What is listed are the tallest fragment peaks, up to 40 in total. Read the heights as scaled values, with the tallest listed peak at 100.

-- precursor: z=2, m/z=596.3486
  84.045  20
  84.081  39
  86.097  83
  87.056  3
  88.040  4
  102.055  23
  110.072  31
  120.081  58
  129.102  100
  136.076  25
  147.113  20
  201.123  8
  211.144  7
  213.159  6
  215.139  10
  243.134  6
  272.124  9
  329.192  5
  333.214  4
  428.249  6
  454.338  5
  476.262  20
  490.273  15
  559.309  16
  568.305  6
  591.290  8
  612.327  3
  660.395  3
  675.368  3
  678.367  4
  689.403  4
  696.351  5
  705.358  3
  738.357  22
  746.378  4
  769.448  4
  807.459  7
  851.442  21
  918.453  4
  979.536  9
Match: LVKLFDFPGR 99%
Modified residues: none
Monoisotopic mass: 1190.6812 Da
Error: +1.2 ppm
Bonds covered: 6 of 9
Protein match: Protein RCC2 (Rcc2, Q8BK67)
Precursor neutral mass: 1190.683 Da
Order not fixed by the main ion series: L1-V2, P8-R10
Fragment matches:
y3+: 329.192
y4+: 476.262
y5+: 591.290
y6+: 738.357
y7+: 851.442
y8+: 979.536
y8++: 490.273
b2+: 213.159
b4+: 454.338
imm(K-NH3): 84.081
imm(L/I): 86.097
imm(D): 88.040
imm(F): 120.081

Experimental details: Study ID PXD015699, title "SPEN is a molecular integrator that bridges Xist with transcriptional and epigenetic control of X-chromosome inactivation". This one is from Mus musculus. Protease for the digest: trypsin. Fragmentation: HCD; instrument: Q Exactive HF-X.